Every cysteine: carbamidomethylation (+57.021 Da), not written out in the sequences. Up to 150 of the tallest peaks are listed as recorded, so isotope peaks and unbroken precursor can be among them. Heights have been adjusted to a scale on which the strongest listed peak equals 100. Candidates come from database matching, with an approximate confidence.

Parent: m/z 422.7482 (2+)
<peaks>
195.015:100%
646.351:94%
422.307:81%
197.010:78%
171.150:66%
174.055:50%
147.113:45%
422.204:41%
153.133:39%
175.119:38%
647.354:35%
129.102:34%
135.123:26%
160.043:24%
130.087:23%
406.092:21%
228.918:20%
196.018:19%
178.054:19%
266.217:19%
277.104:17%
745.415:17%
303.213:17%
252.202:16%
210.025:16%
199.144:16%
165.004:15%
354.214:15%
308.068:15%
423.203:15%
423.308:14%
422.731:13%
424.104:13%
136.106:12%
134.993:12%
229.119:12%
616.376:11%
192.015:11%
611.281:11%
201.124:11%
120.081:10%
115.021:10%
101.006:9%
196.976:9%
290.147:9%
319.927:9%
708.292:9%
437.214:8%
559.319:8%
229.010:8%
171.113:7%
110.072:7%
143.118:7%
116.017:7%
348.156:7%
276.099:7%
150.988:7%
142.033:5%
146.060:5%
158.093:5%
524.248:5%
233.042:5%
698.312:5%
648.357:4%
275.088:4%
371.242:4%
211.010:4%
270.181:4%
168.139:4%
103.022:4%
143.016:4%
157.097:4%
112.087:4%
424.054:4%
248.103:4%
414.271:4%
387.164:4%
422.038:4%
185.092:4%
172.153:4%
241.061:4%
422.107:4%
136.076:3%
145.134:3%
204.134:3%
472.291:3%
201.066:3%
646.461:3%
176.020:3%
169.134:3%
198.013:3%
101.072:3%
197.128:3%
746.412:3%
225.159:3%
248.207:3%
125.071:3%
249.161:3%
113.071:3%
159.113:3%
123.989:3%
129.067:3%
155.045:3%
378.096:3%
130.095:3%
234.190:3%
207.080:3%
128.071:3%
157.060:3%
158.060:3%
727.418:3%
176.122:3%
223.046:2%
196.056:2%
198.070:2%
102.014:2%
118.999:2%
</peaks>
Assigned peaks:
| m/z | ion |
|---|---|
| 175.119 | y1 |
| 371.242 | y3 |
| 472.291 | y4 |
| 559.319 | y5 |
| 646.351 | y6 |
| 745.415 | y7 |
| 199.144 | b2 |
| 158.093 | y1-NH3 |
| 354.214 | y3-NH3 |
| 727.418 | y7-H2O |
| 171.150 | a2 |
| 112.087 | Imm-R-NH3 |
| 172.153 | a2 M+1 |
| 176.122 | y1 M+1 |
| 647.354 | y6 M+1 |
| 648.357 | y6 M+2 |
| 746.412 | y7 M+1 |
Proposed peptide: VVSSTPVR (firm)
Calculated monoisotopic mass: 843.4814 Da | Error: +0.5 ppm | Intensity explained: 21% | Bonds covered: 6 of 7 | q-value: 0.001 | Protein's organism: Mus musculus | Residues whose order the peaks leave open: P6-V7

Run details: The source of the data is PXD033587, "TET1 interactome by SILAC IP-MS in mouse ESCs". Sample source (organism): Mus musculus. Experimental condition: material: embryonic stem cells; silac mix: Tet1 FLAG IP (light) vs empty vector IP (heavy). Protein digestion was performed with trypsin. Instrument = LTQ Orbitrap Velos; fragmentation = HCD.